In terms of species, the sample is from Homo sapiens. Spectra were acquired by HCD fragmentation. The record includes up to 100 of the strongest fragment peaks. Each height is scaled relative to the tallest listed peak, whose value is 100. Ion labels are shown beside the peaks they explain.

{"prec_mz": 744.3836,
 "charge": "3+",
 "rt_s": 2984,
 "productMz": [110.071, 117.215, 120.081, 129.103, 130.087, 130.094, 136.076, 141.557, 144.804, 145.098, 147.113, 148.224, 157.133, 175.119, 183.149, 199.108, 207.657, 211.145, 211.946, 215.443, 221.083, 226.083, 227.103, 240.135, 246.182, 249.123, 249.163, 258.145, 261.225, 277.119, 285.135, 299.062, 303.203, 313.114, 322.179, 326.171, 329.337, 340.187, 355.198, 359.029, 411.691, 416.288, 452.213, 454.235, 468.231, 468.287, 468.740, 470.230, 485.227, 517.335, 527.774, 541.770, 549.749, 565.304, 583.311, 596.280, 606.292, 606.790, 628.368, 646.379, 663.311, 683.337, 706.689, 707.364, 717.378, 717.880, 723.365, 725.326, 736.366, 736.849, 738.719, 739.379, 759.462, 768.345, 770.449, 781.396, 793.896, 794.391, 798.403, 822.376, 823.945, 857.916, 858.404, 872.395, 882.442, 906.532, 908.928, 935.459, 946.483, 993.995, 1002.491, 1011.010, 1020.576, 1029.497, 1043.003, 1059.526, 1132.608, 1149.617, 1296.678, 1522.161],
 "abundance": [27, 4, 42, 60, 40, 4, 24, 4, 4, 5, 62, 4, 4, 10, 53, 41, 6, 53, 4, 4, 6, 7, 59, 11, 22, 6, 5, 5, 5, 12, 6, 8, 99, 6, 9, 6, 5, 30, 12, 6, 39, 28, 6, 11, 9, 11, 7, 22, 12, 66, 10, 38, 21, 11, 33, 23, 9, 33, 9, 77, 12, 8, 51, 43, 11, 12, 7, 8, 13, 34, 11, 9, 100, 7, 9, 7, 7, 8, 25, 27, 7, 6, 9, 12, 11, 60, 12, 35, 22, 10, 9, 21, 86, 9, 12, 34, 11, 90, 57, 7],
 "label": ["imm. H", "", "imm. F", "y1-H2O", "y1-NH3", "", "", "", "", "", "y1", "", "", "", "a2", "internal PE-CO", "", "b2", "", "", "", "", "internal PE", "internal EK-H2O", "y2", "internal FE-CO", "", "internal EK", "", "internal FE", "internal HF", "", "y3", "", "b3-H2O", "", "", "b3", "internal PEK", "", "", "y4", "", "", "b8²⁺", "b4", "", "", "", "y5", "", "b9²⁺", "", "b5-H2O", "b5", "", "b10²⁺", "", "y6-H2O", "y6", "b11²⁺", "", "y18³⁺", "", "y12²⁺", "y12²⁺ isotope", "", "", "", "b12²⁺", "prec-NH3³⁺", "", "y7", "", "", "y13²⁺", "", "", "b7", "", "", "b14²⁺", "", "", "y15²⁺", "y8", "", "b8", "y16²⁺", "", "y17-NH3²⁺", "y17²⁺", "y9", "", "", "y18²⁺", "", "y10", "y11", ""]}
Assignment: IPEKDSQHFENFLETIGVK
Probability correct: 0.99
Precursor error: +0.9 ppm | Bonds covered: 18 of 18 | Protein: Cerebral cavernous malformations 2 protein (CCM2, Q9BSQ5) | Location: 357-375 | Residues the ladder does not order: none